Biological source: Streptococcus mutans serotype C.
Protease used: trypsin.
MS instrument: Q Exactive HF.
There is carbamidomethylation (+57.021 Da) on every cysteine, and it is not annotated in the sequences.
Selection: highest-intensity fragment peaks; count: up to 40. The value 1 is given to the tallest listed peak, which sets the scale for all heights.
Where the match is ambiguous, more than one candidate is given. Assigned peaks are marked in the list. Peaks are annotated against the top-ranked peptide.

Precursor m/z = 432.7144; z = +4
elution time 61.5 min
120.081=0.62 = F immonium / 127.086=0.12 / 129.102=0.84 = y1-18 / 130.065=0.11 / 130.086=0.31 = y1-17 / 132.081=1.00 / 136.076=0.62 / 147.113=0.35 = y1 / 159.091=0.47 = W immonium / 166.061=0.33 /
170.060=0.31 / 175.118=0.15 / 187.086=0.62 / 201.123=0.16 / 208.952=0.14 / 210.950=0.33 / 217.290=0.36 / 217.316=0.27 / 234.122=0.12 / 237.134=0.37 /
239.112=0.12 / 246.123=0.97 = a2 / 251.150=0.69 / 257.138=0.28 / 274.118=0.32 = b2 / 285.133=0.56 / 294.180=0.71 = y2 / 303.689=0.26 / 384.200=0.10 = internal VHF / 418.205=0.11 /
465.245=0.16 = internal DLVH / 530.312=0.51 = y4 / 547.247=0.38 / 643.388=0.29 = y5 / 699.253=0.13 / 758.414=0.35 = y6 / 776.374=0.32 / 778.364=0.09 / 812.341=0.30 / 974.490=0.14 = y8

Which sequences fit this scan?
SWIHTESEDLVHFK, near certain

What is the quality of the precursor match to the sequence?
With a calculated m/z of 432.7151, the error comes to -1.7 ppm.

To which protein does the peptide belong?
Sucrose-6-phosphate hydrolase (scrB, P13522), residues 75 to 88.

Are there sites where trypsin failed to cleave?
No.

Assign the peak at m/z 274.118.
What appears at m/z 274.118 is b2, namely the first 2 residues (SW), charge 1+.